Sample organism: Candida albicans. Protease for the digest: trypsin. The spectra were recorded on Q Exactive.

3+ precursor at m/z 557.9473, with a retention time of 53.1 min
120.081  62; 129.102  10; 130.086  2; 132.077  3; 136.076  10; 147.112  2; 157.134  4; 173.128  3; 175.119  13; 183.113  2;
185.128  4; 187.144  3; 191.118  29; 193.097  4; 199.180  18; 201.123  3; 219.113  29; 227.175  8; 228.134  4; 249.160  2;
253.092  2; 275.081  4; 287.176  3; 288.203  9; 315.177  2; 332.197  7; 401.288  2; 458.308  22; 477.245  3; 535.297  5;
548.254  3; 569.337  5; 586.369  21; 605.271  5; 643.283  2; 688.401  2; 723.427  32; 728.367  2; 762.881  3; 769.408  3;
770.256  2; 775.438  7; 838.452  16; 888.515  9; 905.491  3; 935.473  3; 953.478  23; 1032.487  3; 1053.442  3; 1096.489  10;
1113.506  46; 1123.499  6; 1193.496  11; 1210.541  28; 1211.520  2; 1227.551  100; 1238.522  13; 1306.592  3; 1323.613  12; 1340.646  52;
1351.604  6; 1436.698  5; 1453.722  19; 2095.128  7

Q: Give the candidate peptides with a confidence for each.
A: FALLNC[+57.0215]DDHQGLLR 99%

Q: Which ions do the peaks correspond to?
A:
mz,ion
120.081,imm(F)
157.134,int AL-CO
175.119,y1
185.128,int AL
191.118,a2
199.180,int LL-CO
219.113,b2
227.175,int LL
228.134,int LN
253.092,int DH
275.081,int NC[+57.0215]
288.203,y2
332.197,b3
401.288,y3
458.308,y4
477.245,y8++
548.254,y9-H2O++
569.337,y5-NH3
586.369,y5
605.271,y10-H2O++
723.427,y6
762.881,y13++
838.452,y7
935.473,y8-H2O
953.478,y8
1096.489,y9-NH3
1113.506,y9
1227.551,y10
1323.613,y11-NH3
1340.646,y11
1436.698,y12-NH3
1453.722,y12